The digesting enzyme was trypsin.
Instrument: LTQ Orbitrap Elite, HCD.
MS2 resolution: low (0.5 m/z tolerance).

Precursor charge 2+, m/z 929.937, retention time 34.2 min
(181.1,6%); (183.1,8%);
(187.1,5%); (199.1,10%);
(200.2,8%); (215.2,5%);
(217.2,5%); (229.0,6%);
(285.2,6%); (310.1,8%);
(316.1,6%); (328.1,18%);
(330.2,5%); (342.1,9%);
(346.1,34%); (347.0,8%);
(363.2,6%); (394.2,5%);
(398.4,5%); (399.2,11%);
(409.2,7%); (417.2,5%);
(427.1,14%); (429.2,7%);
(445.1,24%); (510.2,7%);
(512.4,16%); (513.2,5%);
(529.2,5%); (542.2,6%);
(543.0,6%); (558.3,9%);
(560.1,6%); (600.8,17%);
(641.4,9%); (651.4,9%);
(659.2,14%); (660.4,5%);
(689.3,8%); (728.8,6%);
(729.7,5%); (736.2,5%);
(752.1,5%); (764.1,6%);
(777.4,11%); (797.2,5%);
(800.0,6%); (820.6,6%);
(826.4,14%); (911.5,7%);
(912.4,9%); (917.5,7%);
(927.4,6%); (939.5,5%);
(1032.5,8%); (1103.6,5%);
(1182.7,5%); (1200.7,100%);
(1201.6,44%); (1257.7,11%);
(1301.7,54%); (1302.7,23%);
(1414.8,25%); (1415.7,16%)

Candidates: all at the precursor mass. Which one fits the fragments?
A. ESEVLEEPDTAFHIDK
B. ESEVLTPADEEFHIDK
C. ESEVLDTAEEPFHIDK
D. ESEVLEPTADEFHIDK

Candidate B: ESEVLTPADEEFHIDK. Matched b and y fragment ions: 10 for A, 14 for B, 12 for C and 10 for D.

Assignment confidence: very high, 99%
What each peak is:
199.1 b2-H2O
217.2 b2
328.1 b3-H2O
346.1 b3
417.2 a4
427.1 b4-H2O
445.1 b4
512.4 y4
513.2 y4 isotope
558.3 b5
600.8 y10++
641.4 b6-H2O or y5-H2O
651.4 y11++
659.2 y5 or b6
917.5 y7
1032.5 y8
1103.6 y9
1200.7 y10
1201.6 y10 isotope
1301.7 y11
1302.7 y11 isotope
1414.8 y12
1415.7 y12 isotope